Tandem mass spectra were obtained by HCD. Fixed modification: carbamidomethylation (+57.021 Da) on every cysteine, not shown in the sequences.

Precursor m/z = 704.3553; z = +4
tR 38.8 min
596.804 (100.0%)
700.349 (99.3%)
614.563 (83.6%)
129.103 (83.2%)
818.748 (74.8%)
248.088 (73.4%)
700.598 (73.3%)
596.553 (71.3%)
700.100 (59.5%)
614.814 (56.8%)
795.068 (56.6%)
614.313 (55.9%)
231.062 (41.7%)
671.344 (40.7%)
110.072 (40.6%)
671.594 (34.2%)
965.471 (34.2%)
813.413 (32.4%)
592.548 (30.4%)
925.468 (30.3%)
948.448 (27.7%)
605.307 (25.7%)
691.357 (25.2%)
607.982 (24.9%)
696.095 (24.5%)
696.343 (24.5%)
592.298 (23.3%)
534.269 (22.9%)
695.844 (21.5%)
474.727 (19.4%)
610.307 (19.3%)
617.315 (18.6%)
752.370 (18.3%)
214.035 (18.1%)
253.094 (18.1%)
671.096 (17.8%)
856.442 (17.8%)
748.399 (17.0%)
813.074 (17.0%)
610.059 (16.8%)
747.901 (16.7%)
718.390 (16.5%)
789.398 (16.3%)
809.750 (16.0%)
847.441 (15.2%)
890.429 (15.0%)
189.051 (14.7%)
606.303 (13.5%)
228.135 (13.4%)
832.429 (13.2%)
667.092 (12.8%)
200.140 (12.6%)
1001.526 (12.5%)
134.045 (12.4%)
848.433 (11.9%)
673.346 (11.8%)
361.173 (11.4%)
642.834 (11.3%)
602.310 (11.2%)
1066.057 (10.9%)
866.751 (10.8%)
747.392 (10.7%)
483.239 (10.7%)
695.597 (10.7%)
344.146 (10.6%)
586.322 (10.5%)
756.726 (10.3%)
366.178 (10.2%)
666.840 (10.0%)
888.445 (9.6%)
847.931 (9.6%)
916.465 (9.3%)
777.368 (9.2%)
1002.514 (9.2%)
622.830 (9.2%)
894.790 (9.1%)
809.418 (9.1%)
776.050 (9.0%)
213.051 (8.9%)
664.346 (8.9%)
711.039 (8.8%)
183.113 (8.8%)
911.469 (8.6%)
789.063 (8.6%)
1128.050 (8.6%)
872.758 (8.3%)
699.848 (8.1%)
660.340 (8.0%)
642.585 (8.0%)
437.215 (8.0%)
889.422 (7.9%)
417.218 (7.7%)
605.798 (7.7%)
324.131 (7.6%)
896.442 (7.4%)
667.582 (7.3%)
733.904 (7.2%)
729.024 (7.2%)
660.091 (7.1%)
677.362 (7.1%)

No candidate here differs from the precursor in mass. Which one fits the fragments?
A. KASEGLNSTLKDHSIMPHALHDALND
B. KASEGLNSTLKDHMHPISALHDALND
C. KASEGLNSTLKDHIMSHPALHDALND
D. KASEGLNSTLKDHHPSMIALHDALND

C (KASEGLNSTLKDHIMSHPALHDALND).

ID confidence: high, 99%
Annotation: H immonium (110.072); y1 (134.045); b2-NH3 (183.113); b2 (200.140); int(LN) (228.135); y2-NH3 (231.062); y2 (248.088); int(DH) (253.094); int(HDA) (324.131); y3-NH3 (344.146); y3 (361.173); int(DHI) (366.178); int(ALHD) (437.215); y9-NH3 2+ (474.727); y9 2+ (483.239); int(PALHD) (534.269); b6 (586.322); int(PALHDA) (605.307); b12-NH3 2+ (614.313); b12-NH3 2+ iso1 (614.814); b17 3+ (617.315); b12 2+ (622.830); b19 3+ (673.346); b13 2+ (691.357); precursor-H2O 4+ (699.848); precursor-NH3 4+ (700.100); precursor-NH3 4+ iso1 (700.349); precursor-NH3 4+ iso2 (700.598); b20 3+ (711.039); b14 2+ (747.901); b14 2+ iso1 (748.399); b21 3+ (756.726); y14-NH3 2+ (777.368); b22 3+ (795.068); b23 3+ (818.748); b16-H2O 2+ (847.931); b16-NH3 2+ (848.433); b24 3+ (856.442); b9 (888.445); b17-H2O 2+ (916.465); b17 2+ (925.468); y9-NH3 (948.448); y9 (965.471); b10 (1001.526); b20 2+ (1066.057)